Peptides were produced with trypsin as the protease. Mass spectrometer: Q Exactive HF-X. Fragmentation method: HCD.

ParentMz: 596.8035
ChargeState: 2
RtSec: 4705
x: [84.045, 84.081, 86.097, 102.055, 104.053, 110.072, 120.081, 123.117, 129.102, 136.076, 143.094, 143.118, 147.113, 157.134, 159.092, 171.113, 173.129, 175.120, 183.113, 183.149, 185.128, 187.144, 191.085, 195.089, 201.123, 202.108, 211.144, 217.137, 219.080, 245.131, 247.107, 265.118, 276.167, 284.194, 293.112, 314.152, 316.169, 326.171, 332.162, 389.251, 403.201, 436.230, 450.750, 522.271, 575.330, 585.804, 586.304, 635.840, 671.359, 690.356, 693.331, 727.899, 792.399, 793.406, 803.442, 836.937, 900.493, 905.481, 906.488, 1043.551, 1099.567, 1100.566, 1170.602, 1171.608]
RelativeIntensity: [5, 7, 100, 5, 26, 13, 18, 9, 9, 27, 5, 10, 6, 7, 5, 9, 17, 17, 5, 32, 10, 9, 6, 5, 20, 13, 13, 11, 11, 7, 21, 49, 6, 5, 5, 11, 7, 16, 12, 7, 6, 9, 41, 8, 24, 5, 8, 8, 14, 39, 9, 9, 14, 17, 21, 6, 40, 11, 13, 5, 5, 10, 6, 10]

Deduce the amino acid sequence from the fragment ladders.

The precursor's neutral mass is 1191.592 Da, given m/z 596.8035 and charge 2+.

The y ladder begins at 19.018 (water plus a proton) and is read from the C-terminus:
y1 175.120: +156.102 = R
y2 276.167: +101.047 = T
y3 389.251: +113.084 = L/I
y4 575.330: +186.079 = W
y5 690.356: +115.026 = D
y6 803.442: +113.086 = L/I
y7 900.493: +97.051 = P
Last y ion to whole peptide (MH+): 292.11 = maybe E + Y; order not shown

Result: {292.11}PLDWLTR, incomplete where a mass is shown. I and L are not distinguished.

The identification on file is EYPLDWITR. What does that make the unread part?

292.11 Da is EY, whose residues add up to 292.106.
Peptide mass: 1191.592 Da (calculated).

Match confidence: high, 99%
Matched peaks: 175.120 [y1] | 276.167 [y2] | 389.251 [y3] | 575.330 [y4] | 690.356 [y5] | 803.442 [y6] | 900.493 [y7] | 450.750 [y7 2+] | 293.112 [b2] | 102.055 [a1] | 265.118 [a2] | 183.149 [internal PL-CO] | 211.144 [internal PL] | 326.171 [internal PLD] | 84.045 [immonium E-H2O] | 86.097 [immonium L/I] | 136.076 [immonium Y] | 159.092 [immonium W]